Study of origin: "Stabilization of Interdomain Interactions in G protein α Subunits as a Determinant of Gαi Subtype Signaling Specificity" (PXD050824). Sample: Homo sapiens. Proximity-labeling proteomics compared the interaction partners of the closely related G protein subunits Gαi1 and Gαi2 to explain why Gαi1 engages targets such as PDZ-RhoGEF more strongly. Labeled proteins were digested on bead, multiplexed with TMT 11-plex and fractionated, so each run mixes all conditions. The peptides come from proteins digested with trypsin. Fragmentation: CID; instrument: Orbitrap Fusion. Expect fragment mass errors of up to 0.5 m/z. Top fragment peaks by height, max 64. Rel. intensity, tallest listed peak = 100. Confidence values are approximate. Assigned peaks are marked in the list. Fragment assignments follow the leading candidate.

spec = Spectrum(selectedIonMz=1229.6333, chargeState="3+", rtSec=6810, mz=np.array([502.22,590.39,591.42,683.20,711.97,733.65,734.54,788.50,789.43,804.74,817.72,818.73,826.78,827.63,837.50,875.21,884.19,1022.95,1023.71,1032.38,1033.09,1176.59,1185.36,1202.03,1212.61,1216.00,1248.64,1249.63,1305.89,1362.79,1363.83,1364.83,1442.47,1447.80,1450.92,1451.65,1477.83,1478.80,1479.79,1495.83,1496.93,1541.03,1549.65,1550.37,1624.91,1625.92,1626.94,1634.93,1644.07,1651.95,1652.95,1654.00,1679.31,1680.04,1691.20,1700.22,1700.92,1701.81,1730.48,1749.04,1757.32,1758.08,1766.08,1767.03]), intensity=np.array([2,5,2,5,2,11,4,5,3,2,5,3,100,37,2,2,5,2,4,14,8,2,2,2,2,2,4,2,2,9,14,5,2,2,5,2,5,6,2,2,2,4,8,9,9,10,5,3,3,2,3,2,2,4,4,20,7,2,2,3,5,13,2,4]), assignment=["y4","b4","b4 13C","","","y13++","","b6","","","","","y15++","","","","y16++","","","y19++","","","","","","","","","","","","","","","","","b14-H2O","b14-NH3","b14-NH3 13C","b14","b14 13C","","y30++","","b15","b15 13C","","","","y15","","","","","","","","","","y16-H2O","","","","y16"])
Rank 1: (+229.16)-TASTPTPPQTGGGLEPQAN(+0.98)GETPQVAVIVRPDDR, probability 90%
Modifications: a TMT 6/10/11-plex tag on the N-terminus and deamidation on N19; Elemental formula: C154[13C]4H257N44[15N]O56; Calculated mass: 3685.8750 Da; Matched intensity: 46%; Backbone bonds with an ion: 8 of 33; Protein's organism: Homo sapiens; Measured neutral mass: 3685.878 Da; Order not shown by the fragments: T1-T4, P5-T6, P7-L14, P16-A18, G20-E21, T22-R30, P31-R34